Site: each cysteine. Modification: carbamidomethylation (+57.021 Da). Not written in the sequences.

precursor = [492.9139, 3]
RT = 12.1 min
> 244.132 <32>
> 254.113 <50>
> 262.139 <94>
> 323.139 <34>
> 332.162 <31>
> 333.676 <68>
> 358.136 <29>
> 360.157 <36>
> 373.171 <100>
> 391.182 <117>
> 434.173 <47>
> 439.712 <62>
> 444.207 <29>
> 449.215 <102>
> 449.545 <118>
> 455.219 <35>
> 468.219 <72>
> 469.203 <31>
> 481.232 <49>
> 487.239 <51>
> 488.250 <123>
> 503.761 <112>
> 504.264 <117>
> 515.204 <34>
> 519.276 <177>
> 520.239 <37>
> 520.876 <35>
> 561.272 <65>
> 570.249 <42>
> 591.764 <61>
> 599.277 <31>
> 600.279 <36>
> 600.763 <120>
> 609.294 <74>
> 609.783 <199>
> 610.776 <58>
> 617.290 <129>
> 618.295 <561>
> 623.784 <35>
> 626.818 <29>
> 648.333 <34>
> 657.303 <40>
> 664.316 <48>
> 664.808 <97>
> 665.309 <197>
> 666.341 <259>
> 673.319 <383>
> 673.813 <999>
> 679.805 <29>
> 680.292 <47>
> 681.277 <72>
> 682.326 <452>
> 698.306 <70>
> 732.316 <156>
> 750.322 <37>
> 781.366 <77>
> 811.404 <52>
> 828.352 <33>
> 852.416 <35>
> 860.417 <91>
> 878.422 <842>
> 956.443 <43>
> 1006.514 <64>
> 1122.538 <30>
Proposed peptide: IQNDKPDFKEDK
Est. probability: 99%
Mods: none | Mass error: -3.9 ppm | Share of listed intensity explained: 76% | Bond coverage: 10 of 11 | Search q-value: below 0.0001 | Observed mass: 1475.720 Da | Order not fixed by the main ion series: D11-K12
Marked peaks: 673.813 (y(11)-NH3^2+) | 878.422 (y(7)) | 618.295 (y(10)^2+) | 682.326 (y(11)^2+) | 673.319 (y(11)-H2O^2+) | 666.341 (y(5)) | 609.783 (y(10)-NH3^2+) | 519.276 (y(4)) | 732.316 (int. PDFKED) | 617.290 (int. PDFKE) | 488.250 (int. KPDF) | 504.264 (y(8)^2+ isotope) | 391.182 (y(3)) | 503.761 (y(8)^2+) | 373.171 (y(3)-H2O) | 262.139 (y(2)) | 860.417 (y(7)-H2O) | 781.366 (y(6)) | 609.294 (y(10)-H2O^2+) | 333.676 (y(5)^2+) | 561.272 (y(9)^2+) | 1006.514 (y(8)) | 439.712 (y(7)^2+) | 811.404 (b(7)) | 487.239 (p-NH3^3+) | 657.303 (b(11)-NH3^2+) | 520.239 (int. DFKE) | 455.219 (y(11)^3+) | 648.333 (y(5)-H2O) | 244.132 (y(2)-H2O) | 358.136 (int. QND)

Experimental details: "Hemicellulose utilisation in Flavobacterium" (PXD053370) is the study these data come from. Sample origin: Flavobacterium sp. F52. Whole-cell proteomics of Flavobacterium strains grown on xyloglucan versus glucose as sole carbon source to identify the machinery for xyloglucan utilisation. Triplicate cultures were compared by label-free quantification, revealing an induced polysaccharide utilisation locus (XyGUL). Recorded for this sample: strain: DSM2064 (UW101); material: whole cells; medium: minimal A medium with xyloglucan. enzyme=trypsin. Spectra were acquired on Orbitrap Fusion.